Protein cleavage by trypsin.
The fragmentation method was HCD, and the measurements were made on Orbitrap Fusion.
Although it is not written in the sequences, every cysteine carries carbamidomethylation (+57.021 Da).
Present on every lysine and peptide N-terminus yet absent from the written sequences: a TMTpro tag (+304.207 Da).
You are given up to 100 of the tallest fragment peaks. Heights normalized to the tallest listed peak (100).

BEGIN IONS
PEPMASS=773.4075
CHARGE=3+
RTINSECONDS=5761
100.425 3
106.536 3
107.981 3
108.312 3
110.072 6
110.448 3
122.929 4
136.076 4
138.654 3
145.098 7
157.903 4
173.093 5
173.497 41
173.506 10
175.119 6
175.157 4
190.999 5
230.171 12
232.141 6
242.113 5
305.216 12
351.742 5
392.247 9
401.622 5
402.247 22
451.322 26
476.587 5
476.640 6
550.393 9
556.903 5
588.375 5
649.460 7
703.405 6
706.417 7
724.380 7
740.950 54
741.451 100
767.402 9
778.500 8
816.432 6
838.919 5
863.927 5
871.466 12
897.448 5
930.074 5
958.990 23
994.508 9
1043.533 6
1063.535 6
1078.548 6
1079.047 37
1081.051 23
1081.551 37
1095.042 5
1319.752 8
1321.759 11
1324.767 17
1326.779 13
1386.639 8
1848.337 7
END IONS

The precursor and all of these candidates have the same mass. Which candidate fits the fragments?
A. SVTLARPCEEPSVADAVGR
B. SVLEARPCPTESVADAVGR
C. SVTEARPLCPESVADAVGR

(A)
Matches among the b and y ions: 11 for A, 7 for B and 8 for C.

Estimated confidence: near certain, 99%
Fragment matches:
y1 175.119
y2 232.141
y4 402.247
y9 871.466
y13 1386.639
y16^2+ 863.927
b1 392.247
b10^2+ 724.380
b12^2+ 816.432
b15^2+ 958.990
b16^2+ 994.508
parent-H2O^3+ 767.402
whole tag 305.216